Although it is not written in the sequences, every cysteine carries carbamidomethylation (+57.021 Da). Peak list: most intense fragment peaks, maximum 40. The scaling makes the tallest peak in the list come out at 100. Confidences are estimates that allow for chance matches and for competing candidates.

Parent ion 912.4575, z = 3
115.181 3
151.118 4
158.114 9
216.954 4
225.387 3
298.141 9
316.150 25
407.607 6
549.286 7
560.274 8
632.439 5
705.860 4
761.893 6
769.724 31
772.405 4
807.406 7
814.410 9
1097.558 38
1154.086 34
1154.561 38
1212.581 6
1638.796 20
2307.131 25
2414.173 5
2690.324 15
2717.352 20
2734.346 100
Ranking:
1. IDSIPHLNNSTPLVDPSVYGYGVQK, carrying a sodium ion in place of a proton (+21.982 Da) at an undetermined site, 40%
Neutral mass: 2734.351 Da
Peak identities: 298.141 is b3-H2O; 316.150 is b3; 549.286 is y10^2; 772.405 is y14^2; 814.410 is y7; 1097.558 is y10; 1154.086 is y21^2; 1638.796 is b15; 2307.131 is y21

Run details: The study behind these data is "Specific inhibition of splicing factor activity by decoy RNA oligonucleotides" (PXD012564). Taxonomy: Homo sapiens. The sample: strain: HEK293; material: nuclear extract; extract: biotinylated RNA oligonucleotide pull-down. Digestion: trypsin. Instrument = Q Exactive. Fragment m/z values are singly charged equivalents where a charge could be assigned, and as recorded otherwise.